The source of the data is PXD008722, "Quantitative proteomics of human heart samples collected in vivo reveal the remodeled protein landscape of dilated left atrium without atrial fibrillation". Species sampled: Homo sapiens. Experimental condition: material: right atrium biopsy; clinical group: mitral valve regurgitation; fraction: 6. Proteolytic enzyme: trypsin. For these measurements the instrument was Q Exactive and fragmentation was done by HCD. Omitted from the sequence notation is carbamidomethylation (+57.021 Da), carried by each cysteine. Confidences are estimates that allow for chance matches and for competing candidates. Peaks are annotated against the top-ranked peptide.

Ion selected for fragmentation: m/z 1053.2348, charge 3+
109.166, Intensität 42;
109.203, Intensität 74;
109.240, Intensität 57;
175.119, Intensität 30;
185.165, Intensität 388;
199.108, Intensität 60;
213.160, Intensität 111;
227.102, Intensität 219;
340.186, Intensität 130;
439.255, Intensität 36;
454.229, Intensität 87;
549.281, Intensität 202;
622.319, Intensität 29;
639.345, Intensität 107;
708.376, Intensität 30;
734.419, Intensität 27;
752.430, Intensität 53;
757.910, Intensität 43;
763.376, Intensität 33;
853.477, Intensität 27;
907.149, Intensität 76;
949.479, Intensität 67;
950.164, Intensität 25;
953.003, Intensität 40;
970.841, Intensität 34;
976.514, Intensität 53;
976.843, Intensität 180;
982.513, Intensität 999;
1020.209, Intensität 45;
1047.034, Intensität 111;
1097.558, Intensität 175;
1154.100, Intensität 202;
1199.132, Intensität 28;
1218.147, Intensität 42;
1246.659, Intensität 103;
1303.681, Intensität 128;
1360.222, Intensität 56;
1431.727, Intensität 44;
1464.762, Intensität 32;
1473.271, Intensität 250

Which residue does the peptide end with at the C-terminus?
Arginine, R.

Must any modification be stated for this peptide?
None to report.

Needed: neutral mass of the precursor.
3156.683 Da, calculated as (m/z − 1.00728) × 3.

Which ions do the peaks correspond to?
y(1) (175.119), y(4) (549.281), y(6) (763.376), y(8) (949.479), y(13) (1431.727), y(17)++ (953.003), y(19)++ (1047.034), y(20)++ (1097.558), y(21)++ (1154.100), y(22)++ (1218.147), y(23)++ (1246.659), y(24)++ (1303.681), y(25)++ (1360.222), y(26)+++ (950.164), y(27)++ (1473.271), y(27)+++ (982.513), y(28)+++ (1020.209), b(2) (213.160), b(4) (439.255), y(27)-NH3++ (1464.762), a(2) (185.165), PT internal (199.108), PE internal (227.102), IPE internal (340.186), PELN internal (454.229), PELNGK internal (639.345)

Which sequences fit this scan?
VIPELNGKLTGMAFRVPTANVSVVDLTCR, probability 99%